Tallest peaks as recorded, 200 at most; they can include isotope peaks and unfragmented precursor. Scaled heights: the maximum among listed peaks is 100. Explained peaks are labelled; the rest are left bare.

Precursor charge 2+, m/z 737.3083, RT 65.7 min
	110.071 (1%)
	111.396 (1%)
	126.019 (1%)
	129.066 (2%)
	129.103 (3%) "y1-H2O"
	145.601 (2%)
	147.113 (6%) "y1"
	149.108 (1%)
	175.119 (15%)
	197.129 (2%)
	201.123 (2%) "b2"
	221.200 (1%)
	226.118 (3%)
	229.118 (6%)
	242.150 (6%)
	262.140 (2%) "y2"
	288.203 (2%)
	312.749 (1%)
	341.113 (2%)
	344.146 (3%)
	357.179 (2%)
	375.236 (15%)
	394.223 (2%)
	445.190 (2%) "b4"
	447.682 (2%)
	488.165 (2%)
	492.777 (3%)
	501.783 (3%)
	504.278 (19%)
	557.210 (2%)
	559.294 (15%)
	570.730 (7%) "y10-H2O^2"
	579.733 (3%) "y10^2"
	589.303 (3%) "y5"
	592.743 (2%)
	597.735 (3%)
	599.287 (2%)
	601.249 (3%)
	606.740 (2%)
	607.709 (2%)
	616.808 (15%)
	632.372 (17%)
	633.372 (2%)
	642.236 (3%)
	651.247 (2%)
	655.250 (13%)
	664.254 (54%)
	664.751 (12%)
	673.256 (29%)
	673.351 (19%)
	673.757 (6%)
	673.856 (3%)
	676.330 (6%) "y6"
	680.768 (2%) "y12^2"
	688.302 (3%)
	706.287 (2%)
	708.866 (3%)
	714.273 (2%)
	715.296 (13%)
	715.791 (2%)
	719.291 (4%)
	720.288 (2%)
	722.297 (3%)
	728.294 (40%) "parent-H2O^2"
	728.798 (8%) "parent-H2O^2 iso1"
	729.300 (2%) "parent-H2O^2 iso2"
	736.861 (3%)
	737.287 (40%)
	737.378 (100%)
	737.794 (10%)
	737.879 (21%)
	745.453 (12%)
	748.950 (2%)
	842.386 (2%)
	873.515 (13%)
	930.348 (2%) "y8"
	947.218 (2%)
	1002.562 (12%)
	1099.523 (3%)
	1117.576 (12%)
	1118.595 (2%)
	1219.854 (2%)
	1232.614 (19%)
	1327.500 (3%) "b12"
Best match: LSDEVTDSPMVDK, carrying a calcium ion in place of two protons (+37.947 Da) at an undetermined site - medium, 75%

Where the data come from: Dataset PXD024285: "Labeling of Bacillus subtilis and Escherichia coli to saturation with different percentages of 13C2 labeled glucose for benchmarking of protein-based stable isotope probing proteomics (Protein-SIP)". Species listed for the study: Escherichia coli and Bacillus subtilis subsp. subtilis 6051-HGW. The sample: strain: K12; material: cells; medium: M9 minimal medium with glucose; treatment: glucose-2-13C labeling; dose: 0% 13C2 glucose (natural abundance). The digest was prepared with trypsin. Fragmentation by HCD; spectra measured on Q Exactive Plus.